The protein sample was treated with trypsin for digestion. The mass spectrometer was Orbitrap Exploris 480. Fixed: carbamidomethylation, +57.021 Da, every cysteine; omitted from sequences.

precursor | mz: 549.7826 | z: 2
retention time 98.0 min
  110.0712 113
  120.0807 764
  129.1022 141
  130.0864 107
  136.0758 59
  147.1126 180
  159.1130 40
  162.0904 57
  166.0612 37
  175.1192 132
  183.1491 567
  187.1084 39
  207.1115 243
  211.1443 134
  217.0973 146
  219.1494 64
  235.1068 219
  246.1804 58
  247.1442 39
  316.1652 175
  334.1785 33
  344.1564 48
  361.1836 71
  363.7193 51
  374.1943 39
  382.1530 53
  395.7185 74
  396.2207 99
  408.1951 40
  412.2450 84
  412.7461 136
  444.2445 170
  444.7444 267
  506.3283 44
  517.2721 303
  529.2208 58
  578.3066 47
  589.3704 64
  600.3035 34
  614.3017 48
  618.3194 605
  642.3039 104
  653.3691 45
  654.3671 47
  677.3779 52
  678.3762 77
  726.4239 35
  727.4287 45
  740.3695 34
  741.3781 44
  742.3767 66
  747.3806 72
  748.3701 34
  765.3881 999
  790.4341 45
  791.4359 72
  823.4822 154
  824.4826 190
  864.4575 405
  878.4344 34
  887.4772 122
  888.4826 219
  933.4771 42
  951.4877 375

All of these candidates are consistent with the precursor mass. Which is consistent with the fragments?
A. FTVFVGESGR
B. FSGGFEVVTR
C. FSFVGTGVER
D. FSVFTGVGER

Pick D, FSVFTGVGER.

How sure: 99%
Peak annotations:
| m/z | ion |
|---|---|
| 765.3881 | y7 |
| 120.0807 | Imm-F |
| 618.3194 | y6 |
| 864.4575 | y8 |
| 951.4877 | y9 |
| 517.2721 | y5 |
| 207.1115 | a2 |
| 235.1068 | b2 |
| 316.1652 | b3-H2O |
| 217.0973 | b2-H2O |
| 175.1192 | y1 |
| 747.3806 | y7-H2O |
| 361.1836 | y3 |
| 219.1494 | internal VF-CO |
| 344.1564 | y3-NH3 |
| 933.4771 | y9-H2O |
| 159.1130 | internal SV-CO |
| 247.1442 | internal VF |
| 374.1943 | y7-H2O^2+ |
| 187.1084 | internal SV |
| 600.3035 | y6-H2O |
| 334.1785 | b3 |